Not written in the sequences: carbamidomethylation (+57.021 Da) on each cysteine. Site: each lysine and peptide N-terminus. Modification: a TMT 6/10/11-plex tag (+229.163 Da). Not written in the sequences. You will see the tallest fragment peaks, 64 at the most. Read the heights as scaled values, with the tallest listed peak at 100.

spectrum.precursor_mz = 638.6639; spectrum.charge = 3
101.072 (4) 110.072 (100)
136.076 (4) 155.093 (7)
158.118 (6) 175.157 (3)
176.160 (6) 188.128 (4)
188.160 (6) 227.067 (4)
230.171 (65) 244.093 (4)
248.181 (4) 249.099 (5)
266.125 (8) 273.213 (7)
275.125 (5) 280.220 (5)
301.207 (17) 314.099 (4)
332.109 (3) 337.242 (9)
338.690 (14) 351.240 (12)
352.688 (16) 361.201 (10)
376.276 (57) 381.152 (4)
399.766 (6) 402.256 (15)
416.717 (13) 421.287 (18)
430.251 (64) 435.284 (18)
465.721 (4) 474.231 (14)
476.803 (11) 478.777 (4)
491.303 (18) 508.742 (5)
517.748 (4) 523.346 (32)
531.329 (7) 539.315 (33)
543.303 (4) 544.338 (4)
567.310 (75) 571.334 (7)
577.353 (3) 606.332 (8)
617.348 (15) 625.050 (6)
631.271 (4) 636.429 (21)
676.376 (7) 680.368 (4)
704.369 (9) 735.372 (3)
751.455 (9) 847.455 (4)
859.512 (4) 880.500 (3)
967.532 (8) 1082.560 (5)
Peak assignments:
* 101.072 = immonium Q
* 110.072 = immonium H
* 230.171 = whole tag
* 244.093 = internal QD
* 266.125 = internal HQ
* 273.213 = a1
* 275.125 = internal HH
* 301.207 = b1
* 314.099 = internal DSE-H2O
* 332.109 = internal DSE
* 352.688 = b4++
* 376.276 = y1
* 381.152 = internal HQD
* 402.256 = a2
* 416.717 = b5++
* 430.251 = b2
* 465.721 = b6-NH3++
* 474.231 = b6++
* 508.742 = b7-H2O++
* 517.748 = b7++
* 523.346 = y2
* 539.315 = a3
* 567.310 = b3
* 631.271 = b9-NH3++
* 636.429 = y3
* 676.376 = a4
* 704.369 = b4
* 751.455 = y4
* 880.500 = y5
* 967.532 = y6
* 1082.560 = y7
Suggested sequence: AEHHQDSEDLFK (prob. 99%)
Calculated monoisotopic mass: 1912.9685 Da
Precursor error: +0.7 ppm
Bonds covered: 11 of 11
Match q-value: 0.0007

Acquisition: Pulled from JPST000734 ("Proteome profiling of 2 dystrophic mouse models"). The sample was prepared from Mus musculus. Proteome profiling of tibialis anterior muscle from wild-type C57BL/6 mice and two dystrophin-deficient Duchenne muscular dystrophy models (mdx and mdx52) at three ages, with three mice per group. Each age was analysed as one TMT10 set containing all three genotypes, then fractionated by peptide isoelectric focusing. Experimental condition: strain: C57BL/6 background; material: tibialis anterior muscle; health: mixed: healthy and Duchenne muscular dystrophy models; time: 16 weeks of age; multiplexed genotypes: wild type, mdx, mdx52 (3 mice each); fraction: IEF fraction 62. The protease here was trypsin. Measured on Q Exactive (HCD).